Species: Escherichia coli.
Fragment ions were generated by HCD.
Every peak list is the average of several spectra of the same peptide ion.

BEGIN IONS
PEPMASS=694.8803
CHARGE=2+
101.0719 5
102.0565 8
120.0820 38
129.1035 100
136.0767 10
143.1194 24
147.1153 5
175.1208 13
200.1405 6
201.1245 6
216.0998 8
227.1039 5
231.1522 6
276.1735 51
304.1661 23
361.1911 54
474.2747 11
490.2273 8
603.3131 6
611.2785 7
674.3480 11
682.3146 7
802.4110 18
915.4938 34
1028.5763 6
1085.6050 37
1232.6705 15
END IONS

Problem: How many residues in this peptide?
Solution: 12 residues long.

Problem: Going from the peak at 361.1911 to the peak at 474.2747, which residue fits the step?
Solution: The gap is 113.0836, which matches leucine or isoleucine (L/I), residue mass 113.0841.

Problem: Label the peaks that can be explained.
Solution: 129.1035 (a1+) | 361.1911 (b3+) | 276.1735 (a2+) | 120.0820 (immonium F) | 1085.6050 (b10+) | 915.4938 (y8+) | 304.1661 (b2+) | 802.4110 (y7+) | 1232.6705 (y11+) | 175.1208 (y1+) | 474.2747 (b4+) | 674.3480 (y6+) | 490.2273 (y4+) | 102.0565 (immonium E) | 1028.5763 (y9+) | 603.3131 (y5+) | 101.0719 (immonium Q)

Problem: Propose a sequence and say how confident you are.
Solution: (+57.02)-VFGILQALGEER
Estimated confidence: 0.99